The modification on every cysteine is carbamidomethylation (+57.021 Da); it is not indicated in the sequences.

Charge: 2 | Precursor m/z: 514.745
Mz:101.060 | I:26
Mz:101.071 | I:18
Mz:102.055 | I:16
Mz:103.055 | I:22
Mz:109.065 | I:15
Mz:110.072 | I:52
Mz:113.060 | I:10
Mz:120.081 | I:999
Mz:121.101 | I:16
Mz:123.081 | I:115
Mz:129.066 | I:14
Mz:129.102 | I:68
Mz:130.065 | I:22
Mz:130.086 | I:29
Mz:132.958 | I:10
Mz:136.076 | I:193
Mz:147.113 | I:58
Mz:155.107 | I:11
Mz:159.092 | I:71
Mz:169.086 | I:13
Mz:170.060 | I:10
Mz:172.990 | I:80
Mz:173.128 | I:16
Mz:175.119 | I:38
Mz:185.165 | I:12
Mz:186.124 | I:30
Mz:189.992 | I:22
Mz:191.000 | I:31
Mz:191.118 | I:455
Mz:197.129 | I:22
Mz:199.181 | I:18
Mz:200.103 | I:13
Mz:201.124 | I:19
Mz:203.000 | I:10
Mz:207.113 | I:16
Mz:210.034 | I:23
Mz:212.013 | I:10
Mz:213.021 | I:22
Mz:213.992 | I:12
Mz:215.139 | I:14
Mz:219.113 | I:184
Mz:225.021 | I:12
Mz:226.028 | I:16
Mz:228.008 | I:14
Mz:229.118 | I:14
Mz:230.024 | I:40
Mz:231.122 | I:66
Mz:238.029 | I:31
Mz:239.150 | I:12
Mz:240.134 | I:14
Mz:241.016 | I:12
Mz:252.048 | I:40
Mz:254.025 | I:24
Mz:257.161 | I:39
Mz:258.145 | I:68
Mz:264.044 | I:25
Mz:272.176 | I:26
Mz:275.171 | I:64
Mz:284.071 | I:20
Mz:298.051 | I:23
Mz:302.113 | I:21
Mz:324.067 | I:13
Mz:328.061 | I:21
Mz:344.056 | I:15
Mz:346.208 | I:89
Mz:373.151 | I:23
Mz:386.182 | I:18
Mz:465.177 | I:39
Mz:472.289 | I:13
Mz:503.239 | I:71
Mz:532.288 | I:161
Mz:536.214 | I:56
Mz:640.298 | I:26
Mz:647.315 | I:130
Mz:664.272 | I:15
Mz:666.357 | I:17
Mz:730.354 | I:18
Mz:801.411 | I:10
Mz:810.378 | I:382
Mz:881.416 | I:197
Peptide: FAYDWAQK [almost certain]
Mods: none; Theoretical neutral mass: 1027.4763 Da; Backbone bonds with an ion: 7 of 7; Protein: Protein PHOX1-like (LOC107832682, A0A1S4DSB7); Precursor neutral mass: 1027.475 Da; Residues the ladder does not order: none
Assigned peaks: 147.113: y1 | 275.171: y2 | 346.208: y3 | 532.288: y4 | 647.315: y5 | 810.378: y6 | 881.416: y7 | 219.113: b2 | 129.102: y1-H2O | 130.086: y1-NH3 | 257.161: y2-H2O | 258.145: y2-NH3 | 191.118: a2 | 200.103: int(AQ) | 302.113: int(DW) | 373.151: int(DWA) | 386.182: int(WAQ) | 465.177: int(YDW) | 536.214: int(AYDW) | 101.071: imm(Q) | 120.081: imm(F) | 136.076: imm(Y) | 159.092: imm(W)

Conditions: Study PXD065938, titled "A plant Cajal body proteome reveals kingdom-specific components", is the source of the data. Species: Nicotiana benthamiana. The sample: material: leaf; extract: streptavidin-enriched biotinylated proteins; treatment: biotin labelling; method: Q Exactive HF, top7; pooled peak list. Proteins were cut into peptides with trypsin. Fragments with a clear isotope pattern were recalculated as singly charged ions.